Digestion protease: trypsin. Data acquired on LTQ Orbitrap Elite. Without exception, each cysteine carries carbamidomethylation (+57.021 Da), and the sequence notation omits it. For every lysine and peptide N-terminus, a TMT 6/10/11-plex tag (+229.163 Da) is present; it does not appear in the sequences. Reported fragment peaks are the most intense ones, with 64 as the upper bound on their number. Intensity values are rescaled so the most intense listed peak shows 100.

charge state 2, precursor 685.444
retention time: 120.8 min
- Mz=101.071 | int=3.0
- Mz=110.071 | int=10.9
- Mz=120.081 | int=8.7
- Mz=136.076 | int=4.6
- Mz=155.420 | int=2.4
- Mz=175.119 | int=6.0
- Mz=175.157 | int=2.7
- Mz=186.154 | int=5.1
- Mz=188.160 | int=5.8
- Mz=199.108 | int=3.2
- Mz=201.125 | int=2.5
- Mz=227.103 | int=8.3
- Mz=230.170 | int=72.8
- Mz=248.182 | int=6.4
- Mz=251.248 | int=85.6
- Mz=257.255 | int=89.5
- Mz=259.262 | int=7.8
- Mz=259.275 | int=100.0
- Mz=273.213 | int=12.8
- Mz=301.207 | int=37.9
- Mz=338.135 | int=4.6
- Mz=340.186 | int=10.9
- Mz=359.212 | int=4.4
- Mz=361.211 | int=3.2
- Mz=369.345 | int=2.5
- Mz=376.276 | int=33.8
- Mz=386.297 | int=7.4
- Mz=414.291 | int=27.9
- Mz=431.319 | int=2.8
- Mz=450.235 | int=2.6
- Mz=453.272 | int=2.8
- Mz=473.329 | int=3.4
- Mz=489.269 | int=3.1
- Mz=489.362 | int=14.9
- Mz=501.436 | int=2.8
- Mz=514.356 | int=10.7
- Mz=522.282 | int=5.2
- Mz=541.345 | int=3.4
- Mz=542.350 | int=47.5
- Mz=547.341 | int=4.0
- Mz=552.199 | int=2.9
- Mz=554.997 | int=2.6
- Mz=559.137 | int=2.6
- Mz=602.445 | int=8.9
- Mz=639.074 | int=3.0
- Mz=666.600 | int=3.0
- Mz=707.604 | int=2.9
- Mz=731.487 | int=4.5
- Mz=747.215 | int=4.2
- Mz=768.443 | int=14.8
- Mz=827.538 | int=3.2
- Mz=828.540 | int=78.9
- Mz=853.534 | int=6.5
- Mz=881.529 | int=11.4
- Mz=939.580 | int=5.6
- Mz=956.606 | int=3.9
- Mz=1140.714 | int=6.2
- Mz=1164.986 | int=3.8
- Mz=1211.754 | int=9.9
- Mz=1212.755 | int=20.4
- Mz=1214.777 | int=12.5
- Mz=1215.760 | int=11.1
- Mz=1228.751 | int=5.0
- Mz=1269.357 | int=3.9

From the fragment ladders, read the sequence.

The precursor has m/z 685.444 and charge 2+, which gives a neutral mass of 1368.873 Da.

In the y series, reading runs from the C-terminus and begins at water plus a proton (19.018):
y1 376.276: +357.258 = K(+229.16)
y2 489.362: +113.086 = L/I
y3 602.445: +113.083 = L/I
y4 731.487: +129.042 = E
y5 828.540: +97.053 = P
y6 956.606: +128.066 = Q
Delta (MH+ - last y): 413.27 = a gap that could be A + L/I, after taking off the terminal +229.16

We read the b series from the N-terminus, starting from a proton (1.007):
b1 301.207: +300.200 = A with the terminal +229.16
b2 414.291: +113.084 = L/I
b3 542.350: +128.059 = Q
b5 768.443: +226.093 = a gap that could be E + P
b6 881.529: +113.086 = L/I
Interval from the last b ion to the full peptide (MH+ less H2O): 470.34 = a gap that could be K(+229.16) + L/I

It matches ALQPELIK, which is 1368.875 Da by calculation. The ladders do not distinguish L from I.

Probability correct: 0.99
Assigned peaks: y1 = 376.276, y2 = 489.362, y3 = 602.445, y4 = 731.487, y5 = 828.540, y6 = 956.606, b1 = 301.207, b2 = 414.291, b3 = 542.350, b5 = 768.443, b6 = 881.529, y6-NH3 = 939.580, a1 = 273.213, a2 = 386.297, a3 = 514.356, a6 = 853.534, internal PEL = 340.186, internal PELI = 453.272, Imm-Q = 101.071, intact tag = 230.170